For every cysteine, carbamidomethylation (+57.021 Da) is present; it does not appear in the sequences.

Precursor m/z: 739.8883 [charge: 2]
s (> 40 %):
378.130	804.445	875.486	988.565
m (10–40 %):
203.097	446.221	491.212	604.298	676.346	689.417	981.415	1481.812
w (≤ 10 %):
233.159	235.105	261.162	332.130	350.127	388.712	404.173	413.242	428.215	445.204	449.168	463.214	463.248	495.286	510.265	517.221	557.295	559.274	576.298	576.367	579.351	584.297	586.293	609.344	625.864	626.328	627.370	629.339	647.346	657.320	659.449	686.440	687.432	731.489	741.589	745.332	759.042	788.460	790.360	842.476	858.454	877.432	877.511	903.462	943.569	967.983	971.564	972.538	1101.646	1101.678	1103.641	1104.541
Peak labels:
463.248  y4
689.417  y6
804.445  y7
875.486  y8
988.565  y9
1101.646  y10
378.130  b3
491.212  b4
604.298  b5
790.360  b7
446.221  y4-NH3
858.454  y8-NH3
586.293  b5-H2O
657.320  b6-H2O
463.214  a4
576.298  a5
Candidates, best first:
#1 DDFLLADILNTTK	99%
PTMs: none
Chemical formula: C66H107N15O23
Calculated mass: 1477.7664 Da
Precursor error: -3.0 ppm
Explained intensity: 62%
Protein: Magnesium transport protein CorA (corA, A0A1M5M5I4)
Organism: Flavobacterium johnsoniae
Precursor neutral mass: 1477.762 Da
Peptide ends: one end was not made by the enzyme
Residues the ladder does not order: D1-F3, N10-K13

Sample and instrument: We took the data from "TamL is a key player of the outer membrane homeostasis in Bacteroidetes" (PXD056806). Organism of origin: Flavobacterium johnsoniae. Sample conditions: medium: CYE medium. Proteins were digested with trypsin. MS used: timsTOF Pro.